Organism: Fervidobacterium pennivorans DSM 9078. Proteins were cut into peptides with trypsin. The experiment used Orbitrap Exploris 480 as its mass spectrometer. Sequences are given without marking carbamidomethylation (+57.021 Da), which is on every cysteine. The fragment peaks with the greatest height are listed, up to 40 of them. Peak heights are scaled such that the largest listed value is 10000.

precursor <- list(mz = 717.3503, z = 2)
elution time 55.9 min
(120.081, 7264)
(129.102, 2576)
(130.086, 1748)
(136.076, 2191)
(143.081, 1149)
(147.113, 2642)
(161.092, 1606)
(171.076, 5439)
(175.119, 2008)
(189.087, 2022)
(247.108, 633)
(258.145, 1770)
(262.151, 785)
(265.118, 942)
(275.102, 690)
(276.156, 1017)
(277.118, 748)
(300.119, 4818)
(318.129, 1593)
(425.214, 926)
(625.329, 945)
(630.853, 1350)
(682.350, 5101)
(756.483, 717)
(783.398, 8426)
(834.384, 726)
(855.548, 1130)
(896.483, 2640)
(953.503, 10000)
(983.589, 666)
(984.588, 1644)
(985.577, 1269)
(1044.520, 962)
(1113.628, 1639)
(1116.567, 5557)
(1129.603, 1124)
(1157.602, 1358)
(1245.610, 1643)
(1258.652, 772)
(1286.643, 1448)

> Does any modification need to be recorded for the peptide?
No modification to report.

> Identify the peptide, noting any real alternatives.
STEYGLTGSLYSR
Confidence: 0.99
Alternative assignments: none

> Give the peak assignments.
| m/z | ion |
|---|---|
| 136.076 | imm Y |
| 161.092 | a2 |
| 171.076 | b2-H2O |
| 175.119 | y1 |
| 189.087 | b2 |
| 258.145 | int(GSL) |
| 262.151 | y2 |
| 300.119 | b3-H2O |
| 318.129 | b3 |
| 425.214 | y3 |
| 625.329 | y5 |
| 682.350 | y6 |
| 783.398 | y7 |
| 896.483 | y8 |
| 953.503 | y9 |
| 1116.567 | y10 |
| 1245.610 | y11 |

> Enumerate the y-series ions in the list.
y1, y2, y3, y5, y6, y7, y8, y9, y10 and y11.

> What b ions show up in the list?
b2 and b3.

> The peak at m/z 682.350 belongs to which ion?
The peak at m/z 682.350 is assigned to y6, which represents the last 6 residues (GSLYSR), charge 1+.